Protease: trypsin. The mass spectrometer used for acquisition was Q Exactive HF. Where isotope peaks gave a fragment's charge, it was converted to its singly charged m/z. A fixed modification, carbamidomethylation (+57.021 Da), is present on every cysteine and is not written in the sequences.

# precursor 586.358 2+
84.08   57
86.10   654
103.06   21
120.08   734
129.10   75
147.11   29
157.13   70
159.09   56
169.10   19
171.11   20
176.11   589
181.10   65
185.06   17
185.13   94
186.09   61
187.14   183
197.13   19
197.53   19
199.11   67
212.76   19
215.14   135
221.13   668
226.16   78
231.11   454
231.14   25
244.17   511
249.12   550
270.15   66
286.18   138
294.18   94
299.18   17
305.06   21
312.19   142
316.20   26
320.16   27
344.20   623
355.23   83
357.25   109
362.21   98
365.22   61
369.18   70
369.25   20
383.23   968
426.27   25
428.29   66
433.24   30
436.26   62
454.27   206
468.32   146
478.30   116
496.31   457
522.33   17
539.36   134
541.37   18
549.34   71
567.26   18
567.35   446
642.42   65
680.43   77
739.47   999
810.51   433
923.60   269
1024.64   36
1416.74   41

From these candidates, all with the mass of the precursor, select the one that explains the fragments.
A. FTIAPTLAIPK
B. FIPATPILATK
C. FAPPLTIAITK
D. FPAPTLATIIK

A; FTIAPTLAIPK. Count of matched b and y ions: 13 for A, 3 for B, 2 for C and 2 for D.

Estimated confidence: 99%
Annotation: y1 at 147.11 | y2 at 244.17 | y3 at 357.25 | y4 at 428.29 | y5 at 541.37 | y6 at 642.42 | y7 at 739.47 | y8 at 810.51 | y9 at 923.60 | y10 at 1024.64 | b2 at 249.12 | b3 at 362.21 | b4 at 433.24 | y1-H2O at 129.10 | y2-H2O at 226.16 | b2-H2O at 231.11 | b3-H2O at 344.20 | a2 at 221.13 | int(IA-CO) at 157.13 | int(AP) at 169.10 | int(PT-CO) at 171.11 | int(PT-H2O) at 181.10 | int(IA) at 185.13 | int(TI-CO) at 187.14 | int(TI-H2O) at 197.13 | int(PT) at 199.11 | int(TI) at 215.14 | int(APT) at 270.15 | int(TIA) at 286.18 | int(PTL-H2O) at 294.18 | int(PTL) at 312.19 | int(TIAP) at 383.23 | int(PTLAI) at 496.31 | immonium K-NH3 at 84.08 | immonium L/I at 86.10 | immonium F at 120.08